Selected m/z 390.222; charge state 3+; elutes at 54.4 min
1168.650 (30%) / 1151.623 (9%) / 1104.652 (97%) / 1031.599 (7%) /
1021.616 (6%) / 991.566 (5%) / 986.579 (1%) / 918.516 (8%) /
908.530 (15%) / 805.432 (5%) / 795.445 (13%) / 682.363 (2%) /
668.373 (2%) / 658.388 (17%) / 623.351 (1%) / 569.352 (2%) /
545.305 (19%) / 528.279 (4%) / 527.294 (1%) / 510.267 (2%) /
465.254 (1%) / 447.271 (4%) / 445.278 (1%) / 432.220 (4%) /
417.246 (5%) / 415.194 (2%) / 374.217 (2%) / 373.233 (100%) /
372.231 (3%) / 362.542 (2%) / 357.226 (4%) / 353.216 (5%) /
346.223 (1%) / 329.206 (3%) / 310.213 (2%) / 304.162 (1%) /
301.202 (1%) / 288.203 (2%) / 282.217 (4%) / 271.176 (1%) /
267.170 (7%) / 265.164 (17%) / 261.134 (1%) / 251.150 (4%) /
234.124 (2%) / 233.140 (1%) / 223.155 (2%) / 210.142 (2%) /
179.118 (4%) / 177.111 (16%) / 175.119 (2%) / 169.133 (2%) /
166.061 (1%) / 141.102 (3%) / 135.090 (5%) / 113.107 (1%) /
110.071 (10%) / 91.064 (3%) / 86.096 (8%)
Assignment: LM[Oxidation]LHLQRLE (99%)
Elemental formula: C51H89N15O14S
Intensity explained: 29%
Taxon: Homo sapiens
Neutral mass: 1167.644 Da
Order not shown by the fragments: M2-L3
Fragment matches: 1168.650 parent; 545.305 y4; 658.388 y5; 908.530 b7; 795.445 y6; 110.071 immonium H; 86.096 immonium L/I; 1021.616 b8; 991.566 y8-CH4SO; 417.246 y3; 447.271 b4-CH4SO; 528.279 y8²⁺; 374.217 b3; 310.213 b3-CH4SO; 527.294 y4-H2O

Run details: Source organism: Homo sapiens. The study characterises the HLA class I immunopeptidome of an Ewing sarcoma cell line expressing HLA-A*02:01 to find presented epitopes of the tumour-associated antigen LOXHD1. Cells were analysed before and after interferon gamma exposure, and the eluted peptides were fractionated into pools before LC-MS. Sample details: run type: fraction series; strain: SK-N-MC expressing HLA-A*02:01; material: cells; health: Ewing sarcoma; treatment: untreated; extract: HLA class I peptides (bb7.2 immunoprecipitation); fraction: 5. No digest: the peptides were measured without adding a protease. Spectra were acquired on Orbitrap Fusion.